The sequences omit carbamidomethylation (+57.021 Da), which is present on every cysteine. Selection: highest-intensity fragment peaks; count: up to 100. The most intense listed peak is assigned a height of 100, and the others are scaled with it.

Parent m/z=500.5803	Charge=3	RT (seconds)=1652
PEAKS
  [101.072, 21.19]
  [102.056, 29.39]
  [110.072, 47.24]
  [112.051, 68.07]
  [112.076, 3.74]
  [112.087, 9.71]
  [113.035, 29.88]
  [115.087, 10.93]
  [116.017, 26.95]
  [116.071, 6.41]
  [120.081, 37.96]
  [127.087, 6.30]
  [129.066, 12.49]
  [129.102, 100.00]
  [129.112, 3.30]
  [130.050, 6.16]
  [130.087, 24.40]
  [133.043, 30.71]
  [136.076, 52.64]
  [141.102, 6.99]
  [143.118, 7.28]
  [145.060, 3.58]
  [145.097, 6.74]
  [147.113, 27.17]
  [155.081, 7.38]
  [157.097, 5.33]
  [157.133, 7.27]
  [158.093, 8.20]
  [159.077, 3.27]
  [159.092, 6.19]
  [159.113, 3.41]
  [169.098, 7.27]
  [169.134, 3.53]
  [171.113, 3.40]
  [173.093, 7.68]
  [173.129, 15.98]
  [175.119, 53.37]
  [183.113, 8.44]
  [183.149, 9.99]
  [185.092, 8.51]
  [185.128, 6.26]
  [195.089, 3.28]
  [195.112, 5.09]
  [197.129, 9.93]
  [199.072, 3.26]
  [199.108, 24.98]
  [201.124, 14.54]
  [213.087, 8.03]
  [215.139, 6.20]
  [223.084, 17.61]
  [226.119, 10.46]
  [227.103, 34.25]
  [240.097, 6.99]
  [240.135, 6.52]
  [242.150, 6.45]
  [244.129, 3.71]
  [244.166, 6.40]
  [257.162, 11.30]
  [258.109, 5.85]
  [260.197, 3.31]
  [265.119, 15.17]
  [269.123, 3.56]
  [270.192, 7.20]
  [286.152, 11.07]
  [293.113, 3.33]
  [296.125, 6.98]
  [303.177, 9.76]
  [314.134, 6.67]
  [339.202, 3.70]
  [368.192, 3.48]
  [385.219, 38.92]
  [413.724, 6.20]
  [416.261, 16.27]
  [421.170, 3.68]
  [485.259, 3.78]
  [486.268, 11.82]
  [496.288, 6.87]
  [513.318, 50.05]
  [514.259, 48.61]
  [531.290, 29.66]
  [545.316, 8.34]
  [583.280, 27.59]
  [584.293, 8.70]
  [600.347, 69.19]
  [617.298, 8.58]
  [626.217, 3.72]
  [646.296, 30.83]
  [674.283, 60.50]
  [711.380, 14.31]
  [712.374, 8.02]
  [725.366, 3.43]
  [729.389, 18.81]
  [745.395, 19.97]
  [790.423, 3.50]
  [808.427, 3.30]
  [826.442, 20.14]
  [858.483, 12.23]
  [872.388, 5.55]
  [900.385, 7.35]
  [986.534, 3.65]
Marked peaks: {"101.072": "Q immonium", "102.056": "E immonium", "112.087": "R-17 immonium", "127.087": "b2-17^2", "129.112": "a1", "133.043": "C(cam) immonium", "158.093": "y1-17", "175.119": "y1", "257.162": "y4^2", "270.192": "b2", "286.152": "y2-17", "296.125": "int(PES-18)", "303.177": "y2", "314.134": "int(PES)", "339.202": "int(PLQ)", "368.192": "b3-17", "385.219": "b3", "413.724": "y7^2", "416.261": "y3", "486.268": "a4", "496.288": "y4-17", "513.318": "y4", "514.259": "b4", "600.347": "y5", "711.380": "y6-18", "729.389": "y6", "808.427": "y7-18", "826.442": "y7", "872.388": "a7", "900.385": "b7"}
Putative IDs:
1. RLDQ[Deamidated]CPESPLQR (99%)
Formula: C61H102N20O22S
Monoisotopic mass: 1498.7198 Da
Error: -0.5 ppm
Bond coverage: 10 of 11
Residues whose order the peaks leave open: R1-L2

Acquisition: Taxonomy: Homo sapiens. Protease: trypsin. Fragmentation type: HCD.